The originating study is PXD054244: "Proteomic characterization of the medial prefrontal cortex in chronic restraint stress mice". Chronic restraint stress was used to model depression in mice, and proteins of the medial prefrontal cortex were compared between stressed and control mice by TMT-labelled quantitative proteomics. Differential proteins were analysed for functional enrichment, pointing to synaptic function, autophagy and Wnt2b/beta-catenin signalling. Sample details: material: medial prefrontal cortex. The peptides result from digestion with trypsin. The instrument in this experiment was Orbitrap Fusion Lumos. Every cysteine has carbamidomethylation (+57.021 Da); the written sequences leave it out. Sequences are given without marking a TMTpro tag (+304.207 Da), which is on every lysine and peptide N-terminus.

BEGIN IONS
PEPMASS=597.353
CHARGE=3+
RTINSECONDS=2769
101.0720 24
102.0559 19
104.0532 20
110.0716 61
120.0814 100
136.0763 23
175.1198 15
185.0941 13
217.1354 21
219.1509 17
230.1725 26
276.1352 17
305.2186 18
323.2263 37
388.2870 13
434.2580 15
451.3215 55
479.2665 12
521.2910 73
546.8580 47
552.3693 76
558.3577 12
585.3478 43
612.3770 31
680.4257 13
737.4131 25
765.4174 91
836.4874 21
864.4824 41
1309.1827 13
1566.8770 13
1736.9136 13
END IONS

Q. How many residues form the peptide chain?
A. Number of residues: 10.

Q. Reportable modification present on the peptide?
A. No, there is none to report.

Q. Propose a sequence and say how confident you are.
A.
  SEPFVVFQTK	99%

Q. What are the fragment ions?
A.
120.0814: imm F
765.4174: b4
552.3693: y2
521.2910: b2
451.3215: y1
864.4824: b5
737.4131: a4
101.0720: imm Q
836.4874: a5
102.0559: imm E
276.1352: internal FQ
680.4257: y3

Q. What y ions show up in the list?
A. y1, y2 and y3.

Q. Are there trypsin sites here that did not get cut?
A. Zero missed sites.

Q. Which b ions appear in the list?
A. b2, b4 and b5.